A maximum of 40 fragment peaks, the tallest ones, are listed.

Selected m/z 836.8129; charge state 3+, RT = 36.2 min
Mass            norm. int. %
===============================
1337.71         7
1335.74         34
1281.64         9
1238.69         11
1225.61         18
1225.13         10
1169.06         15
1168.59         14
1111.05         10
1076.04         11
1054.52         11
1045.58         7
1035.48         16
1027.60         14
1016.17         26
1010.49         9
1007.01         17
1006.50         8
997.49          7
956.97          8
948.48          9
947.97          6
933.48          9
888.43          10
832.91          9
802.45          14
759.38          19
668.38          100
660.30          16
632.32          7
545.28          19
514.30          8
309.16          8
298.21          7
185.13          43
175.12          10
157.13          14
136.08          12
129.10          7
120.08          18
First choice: FTGLTVLSSGPIPPNPAELLNSKR, probability 60%
Measured neutral mass: 2507.417 Da
Assigned peaks: 120.08 is immonium F; 175.12 is y1+; 309.16 is internal-PPN; 514.30 is y9++; 668.38 is y12++; 1027.60 is y9+; 1045.58 is y20++; 1238.69 is y11+; 1335.74 is y12+
Another precursor seems to contribute: IAIPSNGELLDAHFGRAQAFTVFEVDGNQAR [z=4] - 185.13 is b2+; 298.21 is b3+; 545.28 is y5+; 759.38 is y7+; 888.43 is y8+

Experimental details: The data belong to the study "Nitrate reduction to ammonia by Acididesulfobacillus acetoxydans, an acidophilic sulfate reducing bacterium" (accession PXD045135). The sample was prepared from Acididesulfobacillus acetoxydans. Protease for the digest: trypsin. The mass spectrometer used was Orbitrap Exploris 480, with HCD as the fragmentation method.